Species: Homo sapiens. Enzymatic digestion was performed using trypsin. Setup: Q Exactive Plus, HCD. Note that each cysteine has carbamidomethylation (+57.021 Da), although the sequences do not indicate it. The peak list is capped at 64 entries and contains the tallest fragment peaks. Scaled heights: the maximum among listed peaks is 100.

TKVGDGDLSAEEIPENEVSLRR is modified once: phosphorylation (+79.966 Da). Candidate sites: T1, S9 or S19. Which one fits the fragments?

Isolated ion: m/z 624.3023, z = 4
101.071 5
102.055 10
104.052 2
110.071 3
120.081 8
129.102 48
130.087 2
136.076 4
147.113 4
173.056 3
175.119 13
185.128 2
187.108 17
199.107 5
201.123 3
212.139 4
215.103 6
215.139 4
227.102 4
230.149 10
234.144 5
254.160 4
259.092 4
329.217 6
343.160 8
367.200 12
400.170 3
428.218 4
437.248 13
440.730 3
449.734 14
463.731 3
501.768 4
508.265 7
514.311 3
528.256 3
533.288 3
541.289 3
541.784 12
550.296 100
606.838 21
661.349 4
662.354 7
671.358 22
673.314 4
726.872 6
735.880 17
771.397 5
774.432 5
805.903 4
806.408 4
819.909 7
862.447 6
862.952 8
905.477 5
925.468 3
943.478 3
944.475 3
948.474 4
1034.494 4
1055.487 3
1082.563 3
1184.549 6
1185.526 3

The peptide is TKVGDGDLS(+79.97)AEEIPENEVSLRR; the site is S9. ion(s): b2 at 230.149, b3 at 329.217 and b7 at 673.314 | fits: S9 | does not fit: T1. y9 2+ at 550.296, y10 2+ at 606.838 and y11 2+ at 671.358: consistent with S9, not with S19.

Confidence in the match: almost certain
Peak labels:
  175.119 y1
  437.248 y7 2+
  501.768 y8 2+
  550.296 y9 2+
  367.200 y9 3+
  606.838 y10 2+
  671.358 y11 2+
  735.880 y12 2+
  771.397 y13 2+
  230.149 b2
  329.217 b3
  673.314 b7
  514.311 y4-NH3
  1082.563 y9-NH3
  541.289 y9-H2O 2+
  541.784 y9-NH3 2+
  662.354 y11-H2O 2+
  726.872 y12-H2O 2+
  805.903 y14-H3PO4 2+
  862.447 y15-H3PO4 2+
  948.474 y17-H3PO4 2+
  1034.494 y19-H3PO4 2+
  212.139 b2-H2O
  463.731 b10-H3PO4 2+
  528.256 b11-H3PO4 2+
  1184.549 b12-H3PO4
  173.056 internal GD
  187.108 internal VS
  199.107 internal PE-CO
  201.123 internal SL
  227.102 internal PE
  259.092 internal EE
  343.160 internal NEV
  102.055 E immonium
  806.408 y14-H3PO4 2+ M+1
  862.952 y15-H3PO4 2+ M+1